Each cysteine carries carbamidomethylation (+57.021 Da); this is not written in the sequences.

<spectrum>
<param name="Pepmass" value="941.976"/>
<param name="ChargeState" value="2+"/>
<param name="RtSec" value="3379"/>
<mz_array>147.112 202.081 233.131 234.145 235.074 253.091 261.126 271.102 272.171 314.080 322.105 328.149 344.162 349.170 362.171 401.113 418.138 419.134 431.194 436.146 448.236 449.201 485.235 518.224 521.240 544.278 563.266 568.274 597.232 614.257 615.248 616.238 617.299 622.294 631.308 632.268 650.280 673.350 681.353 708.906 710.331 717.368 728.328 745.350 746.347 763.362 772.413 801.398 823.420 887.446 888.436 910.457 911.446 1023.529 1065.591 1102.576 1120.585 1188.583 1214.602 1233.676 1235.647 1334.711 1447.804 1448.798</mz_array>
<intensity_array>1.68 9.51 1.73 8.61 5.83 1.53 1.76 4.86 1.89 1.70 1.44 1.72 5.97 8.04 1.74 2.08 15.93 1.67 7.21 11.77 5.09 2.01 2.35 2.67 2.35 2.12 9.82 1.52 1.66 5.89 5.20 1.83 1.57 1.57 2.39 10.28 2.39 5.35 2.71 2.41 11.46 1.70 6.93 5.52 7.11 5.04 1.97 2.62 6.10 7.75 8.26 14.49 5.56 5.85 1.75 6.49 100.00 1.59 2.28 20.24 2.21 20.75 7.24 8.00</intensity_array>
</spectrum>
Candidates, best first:
1. NSSM[+15.9949]LTLPLSLFDVDSK [99%]
Calculated monoisotopic mass: 1881.9394 Da | Explained intensity: 78% | Protein's organism: Homo sapiens | Precursor neutral mass: 1881.937 Da | Order not fixed by the main ion series: N1-S2, S3-M4
Assigned peaks: 147.112 is y_1, 234.145 is y_2, 349.170 is y_3, 448.236 is y_4, 563.266 is y_5, 710.331 is y_6, 823.420 is y_7, 910.457 is y_8, 1023.529 is y_9, 1120.585 is y_10, 1233.676 is y_11, 1334.711 is y_12, 1447.804 is y_13, 202.081 is b_2, 436.146 is b_4, 650.280 is b_6, 763.362 is b_7, 1102.576 is y_10-H2O, 271.102 is b_3-H2O, 418.138 is b_4-H2O, 485.235 is b_5-CH4SO, 632.268 is b_6-H2O, 745.350 is b_7-H2O, 746.347 is b_7-NH3, 233.131 is internal-M[+15.9949]L-CO, 235.074 is internal-SM[+15.9949], 261.126 is internal-M[+15.9949]L, 322.105 is internal-SSM[+15.9949], 344.162 is internal-M[+15.9949]LT-H2O, 362.171 is internal-M[+15.9949]LT, 449.201 is internal-SM[+15.9949]LT, 673.350 is internal-PLSLFD, 1448.798 is y_13 M+1

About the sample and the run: The sample was sourced from Homo sapiens. Proteins were proteolysed with trypsin. Peptide fragmentation: HCD.